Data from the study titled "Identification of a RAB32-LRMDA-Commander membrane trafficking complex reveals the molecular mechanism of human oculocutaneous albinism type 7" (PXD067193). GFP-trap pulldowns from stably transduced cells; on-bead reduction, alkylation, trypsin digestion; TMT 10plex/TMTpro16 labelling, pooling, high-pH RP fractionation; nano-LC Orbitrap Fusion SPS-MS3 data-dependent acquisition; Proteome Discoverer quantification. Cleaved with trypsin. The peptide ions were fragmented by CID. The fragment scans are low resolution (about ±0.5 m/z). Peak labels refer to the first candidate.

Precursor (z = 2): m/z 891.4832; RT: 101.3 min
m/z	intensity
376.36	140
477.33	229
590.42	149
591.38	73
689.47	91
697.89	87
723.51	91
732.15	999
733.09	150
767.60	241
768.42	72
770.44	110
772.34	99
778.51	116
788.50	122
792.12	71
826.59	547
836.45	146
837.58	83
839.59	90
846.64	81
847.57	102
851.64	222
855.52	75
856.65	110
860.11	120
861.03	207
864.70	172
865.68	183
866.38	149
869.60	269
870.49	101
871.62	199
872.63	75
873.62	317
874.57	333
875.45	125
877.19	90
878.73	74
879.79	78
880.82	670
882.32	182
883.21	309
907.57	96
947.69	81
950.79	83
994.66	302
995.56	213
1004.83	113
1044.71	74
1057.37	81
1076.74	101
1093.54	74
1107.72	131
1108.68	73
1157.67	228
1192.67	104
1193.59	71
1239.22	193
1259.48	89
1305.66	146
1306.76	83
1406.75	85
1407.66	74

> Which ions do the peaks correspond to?
376.36	y1 +K(tmt)
477.33	y2 +T
590.42	y3 +L
689.47	y4 +V
836.45	y5 +M(ox)
907.57	y6 +A
994.66	y7 +S
1107.72	y8 +I
732.15	y11^2+ +PEE
767.60	y12^2+ +A
788.50	b7
1093.54	b10 +SAM(ox)
1192.67	b11 +V
1305.66	b12 +L
1406.75	b13 +T
770.44	b7-H2O
591.38	y3 isotope
837.58	y5 isotope
995.56	y7 isotope
1108.68	y8 isotope
1193.59	b11 isotope
1306.76	b12 isotope
1407.66	b13 isotope

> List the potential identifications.
TFAPEEISAM(ox)VLTK(tmt)
Chance of being right: 99%

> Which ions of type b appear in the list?
b7, b10, b11, b12 and b13.

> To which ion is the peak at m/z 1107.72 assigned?
The signal at m/z 1107.72 corresponds to y8, namely the last 8 residues (ISAMVLTK), charge 1+.

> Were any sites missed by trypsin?
No.